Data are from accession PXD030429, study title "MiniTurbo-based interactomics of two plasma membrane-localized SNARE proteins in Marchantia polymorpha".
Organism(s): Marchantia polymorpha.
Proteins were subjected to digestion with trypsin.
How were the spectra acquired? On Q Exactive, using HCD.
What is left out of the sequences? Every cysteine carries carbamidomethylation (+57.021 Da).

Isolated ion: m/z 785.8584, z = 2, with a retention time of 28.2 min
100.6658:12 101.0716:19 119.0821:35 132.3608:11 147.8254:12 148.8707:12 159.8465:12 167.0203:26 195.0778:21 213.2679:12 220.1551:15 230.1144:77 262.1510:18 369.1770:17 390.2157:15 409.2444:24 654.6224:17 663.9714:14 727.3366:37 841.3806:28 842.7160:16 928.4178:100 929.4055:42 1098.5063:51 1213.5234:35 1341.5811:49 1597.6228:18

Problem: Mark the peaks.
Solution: 262.1510 (y2+ +SR) | 390.2157 (y3+ +Q) | 727.3366 (y6+ +SYS) | 841.3806 (y7+ +N) | 928.4178 (y8+ +S) | 1098.5063 (y10+ +GI) | 1213.5234 (y11+ +D) | 1341.5811 (y12+ +Q) | 230.1144 (b2+ +TQ) | 101.0716 (imm. Q)

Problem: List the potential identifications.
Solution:
* TQQDGISNSYSQSR 0.99

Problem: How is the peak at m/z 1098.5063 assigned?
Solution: Assignment for m/z 1098.5063: y10+, i.e. the last 10 residues (GISNSYSQSR), charge 1+.